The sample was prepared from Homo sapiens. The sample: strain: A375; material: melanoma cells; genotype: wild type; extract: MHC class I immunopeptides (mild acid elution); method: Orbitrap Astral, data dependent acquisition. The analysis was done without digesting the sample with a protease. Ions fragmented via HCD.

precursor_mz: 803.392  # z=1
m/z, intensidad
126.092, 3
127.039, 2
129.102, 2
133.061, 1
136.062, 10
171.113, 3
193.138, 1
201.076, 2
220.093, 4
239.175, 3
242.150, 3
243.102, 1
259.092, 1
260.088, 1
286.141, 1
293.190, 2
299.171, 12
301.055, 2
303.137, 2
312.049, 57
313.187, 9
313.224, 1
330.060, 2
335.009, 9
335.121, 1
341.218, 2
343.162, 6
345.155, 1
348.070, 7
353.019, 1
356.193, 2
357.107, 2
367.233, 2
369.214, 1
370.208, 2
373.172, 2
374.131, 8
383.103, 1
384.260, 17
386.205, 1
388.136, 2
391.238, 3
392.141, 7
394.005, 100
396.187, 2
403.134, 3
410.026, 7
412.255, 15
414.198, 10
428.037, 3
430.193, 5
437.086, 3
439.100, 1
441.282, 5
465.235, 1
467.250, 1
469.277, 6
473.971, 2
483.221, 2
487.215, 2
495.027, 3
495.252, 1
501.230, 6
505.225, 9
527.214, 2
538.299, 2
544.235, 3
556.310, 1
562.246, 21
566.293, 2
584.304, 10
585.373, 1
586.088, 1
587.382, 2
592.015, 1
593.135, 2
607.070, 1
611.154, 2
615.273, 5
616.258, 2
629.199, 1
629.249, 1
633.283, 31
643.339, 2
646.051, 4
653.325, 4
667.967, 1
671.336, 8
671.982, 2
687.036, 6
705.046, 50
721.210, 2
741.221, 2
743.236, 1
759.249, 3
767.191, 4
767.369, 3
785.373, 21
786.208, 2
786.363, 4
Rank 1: AVAGLGDSN 0.99
Modified residues: none; Elemental formula: C32H54N10O14; Monoisotopic mass: 802.3821 Da; Intensity explained: 37%; Backbone bonds with an ion: 7 of 8; Organism: Homo sapiens; Order not shown by the fragments: A1-V2
Ions assigned: 633.283 is y7, 562.246 is y6, 785.373 is parent-H2O, 384.260 is a5, 412.255 is b5, 299.171 is b4, 584.304 is b7, 505.225 is y5, 671.336 is b8, 374.131 is y4-H2O, 392.141 is y4, 469.277 is b6, 343.162 is GLGD internal, 441.282 is a6, 615.273 is y7-H2O, 653.325 is b8-H2O, 220.093 is y2, 786.363 is parent-NH3, 171.113 is b2, 242.150 is b3, 544.235 is y6-H2O, 643.339 is a8, 373.172 is LGDS internal, 487.215 is y5-H2O, 616.258 is y7-NH3, 566.293 is b7-H2O, 341.218 is VAGL internal, 335.121 is y3, 556.310 is a7, 133.061 is y1, 286.141 is LGD internal, 260.088 is GDS internal